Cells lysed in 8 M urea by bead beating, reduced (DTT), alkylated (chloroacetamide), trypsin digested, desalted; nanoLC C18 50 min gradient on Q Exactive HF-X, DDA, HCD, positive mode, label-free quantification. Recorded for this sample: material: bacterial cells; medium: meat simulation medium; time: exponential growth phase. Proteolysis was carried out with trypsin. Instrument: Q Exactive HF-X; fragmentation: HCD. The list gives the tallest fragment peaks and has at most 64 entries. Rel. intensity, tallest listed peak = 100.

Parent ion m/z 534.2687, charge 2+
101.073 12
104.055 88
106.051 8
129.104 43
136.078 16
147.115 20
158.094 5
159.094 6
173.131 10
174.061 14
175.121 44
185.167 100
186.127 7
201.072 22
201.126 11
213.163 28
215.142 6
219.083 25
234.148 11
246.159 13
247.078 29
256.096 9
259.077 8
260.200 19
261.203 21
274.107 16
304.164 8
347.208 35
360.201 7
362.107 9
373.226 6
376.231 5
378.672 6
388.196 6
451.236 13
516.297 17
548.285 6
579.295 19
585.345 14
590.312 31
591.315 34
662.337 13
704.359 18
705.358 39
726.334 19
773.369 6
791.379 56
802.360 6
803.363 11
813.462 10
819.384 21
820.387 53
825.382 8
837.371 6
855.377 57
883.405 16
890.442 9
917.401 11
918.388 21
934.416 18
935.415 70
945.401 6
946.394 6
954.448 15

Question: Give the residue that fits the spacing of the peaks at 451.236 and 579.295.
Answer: A difference of 128.059 is observed; it matches glutamine (Q), residue mass 128.059.

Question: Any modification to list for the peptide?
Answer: Yes. On the peptide: oxidation on M4.

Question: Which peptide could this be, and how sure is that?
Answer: LVEM(+15.99)QFER (confidence 99%)

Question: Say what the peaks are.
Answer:
ion	m/z
Q immonium	101.073
M immonium	104.055
y1-NH3	158.094
y1	175.121
a2	185.167
b2	213.163
y2	304.164
y3	451.236
y4	579.295
y5-CH4SO	662.337
y5	726.334
y6-CH4SO	791.379
y6-H2O	837.371
y6	855.377
y7-CH4SO	890.442
y7	954.448
Another precursor seems to contribute: MDDNGWTAR/2 at m/z 533.23, with y2 246.159, b2 247.078, y3 347.208, b3 362.107, y5 590.312, y6 704.359, y7 819.384, y8 934.416